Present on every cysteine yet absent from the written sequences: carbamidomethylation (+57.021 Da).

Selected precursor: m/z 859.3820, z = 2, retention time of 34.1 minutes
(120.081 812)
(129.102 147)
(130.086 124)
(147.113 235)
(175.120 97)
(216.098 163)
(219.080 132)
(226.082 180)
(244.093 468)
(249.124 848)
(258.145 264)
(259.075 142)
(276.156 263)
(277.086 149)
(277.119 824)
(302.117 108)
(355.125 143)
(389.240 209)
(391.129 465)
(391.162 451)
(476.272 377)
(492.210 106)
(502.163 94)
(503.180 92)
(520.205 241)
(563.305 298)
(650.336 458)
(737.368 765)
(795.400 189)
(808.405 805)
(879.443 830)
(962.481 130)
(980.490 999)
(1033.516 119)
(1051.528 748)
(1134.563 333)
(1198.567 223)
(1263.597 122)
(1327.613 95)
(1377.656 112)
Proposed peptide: FENEM[Oxidation]ATAASSSSLEK [99%]
Modified residues: oxidation on M5 | Precursor error: -1.0 ppm | Matched intensity: 94% | Bonds covered: 14 of 15 | Observed mass: 1716.749 Da | Residues whose order the peaks leave open: F1-E2
Marked peaks:
y1 147.113
y2 276.156
y3 389.240
y4 476.272
y5 563.305
y6 650.336
y7 737.368
y8 808.405
y9 879.443
y10 980.490
y11 1051.528
y12 1198.567
y13 1327.613
b2 277.119
b3 391.162
b4 520.205
y1-18 129.102
y1-17 130.086
y2-18 258.145
y10-18 962.481
y11-18 1033.516
y12-64 1134.563
y14-64 1377.656
b4-17 503.180
a2 249.124
a4 492.210
int(EN-28) 216.098
int(M[Oxidation]A) 219.080
int(EN-18) 226.082
int(EN) 244.093
int(EM[Oxidation]-18) 259.075
int(EM[Oxidation]) 277.086
int(NEM[Oxidation]) 391.129
imm(F) 120.081

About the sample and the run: The material is from Homo sapiens. Recorded for this sample: clinical group: histologically normal; time: fetal; material: heart; extract: basic reversed-phase peptide fractionation; method: basic reversed-phase fractionation, LTQ Orbitrap Elite; fraction: 06. Frag. method: HCD.